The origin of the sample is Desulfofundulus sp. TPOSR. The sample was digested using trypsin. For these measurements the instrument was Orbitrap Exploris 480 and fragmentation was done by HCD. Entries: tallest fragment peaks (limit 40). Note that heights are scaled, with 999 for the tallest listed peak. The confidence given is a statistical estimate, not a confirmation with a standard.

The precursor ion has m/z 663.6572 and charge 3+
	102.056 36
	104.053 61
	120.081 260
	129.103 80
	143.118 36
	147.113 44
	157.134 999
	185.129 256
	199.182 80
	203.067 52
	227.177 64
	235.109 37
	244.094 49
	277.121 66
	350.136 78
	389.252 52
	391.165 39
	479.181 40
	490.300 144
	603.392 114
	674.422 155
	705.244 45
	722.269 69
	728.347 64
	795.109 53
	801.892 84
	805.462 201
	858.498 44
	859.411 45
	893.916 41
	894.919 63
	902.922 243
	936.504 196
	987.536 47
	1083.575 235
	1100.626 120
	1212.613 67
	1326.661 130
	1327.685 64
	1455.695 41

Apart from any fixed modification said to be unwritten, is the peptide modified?
The answer is no.

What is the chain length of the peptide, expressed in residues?
Residues: 17.

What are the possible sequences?
AISDFENEFMMALTNKK
Probability: 99%

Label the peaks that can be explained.
| m/z | ion |
|---|---|
| 102.056 | immonium E |
| 104.053 | immonium M |
| 120.081 | immonium F |
| 129.103 | y1-H2O |
| 147.113 | y1 |
| 157.134 | a2 |
| 185.129 | b2 |
| 203.067 | internal SD |
| 244.094 | internal EN |
| 277.121 | internal FE |
| 350.136 | internal SDF |
| 389.252 | y3 |
| 391.165 | internal FEN |
| 479.181 | internal SDFE |
| 490.300 | y4 |
| 674.422 | y6 |
| 801.892 | y13++ |
| 805.462 | y7 |
| 859.411 | y14++ |
| 893.916 | y15-H2O++ |
| 902.922 | y15++ |
| 936.504 | y8 |
| 1083.575 | y9 |
| 1212.613 | y10 |
| 1326.661 | y11 |
| 1455.695 | y12 |

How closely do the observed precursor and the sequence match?
+5.7 ppm, based on a calculated m/z of 663.6534.

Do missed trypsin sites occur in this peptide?
1, namely after K16.

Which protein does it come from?
Phosphopantetheine adenylyltransferase (coaD, A0A6N7IVU1, Desulfofundulus thermobenzoicus), residues 91 to 107; it is shared, with other genes numbering 1.

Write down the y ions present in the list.
y1, y3, y4, y6, y7, y8, y9, y10, y11, y12, y13, y14 and y15.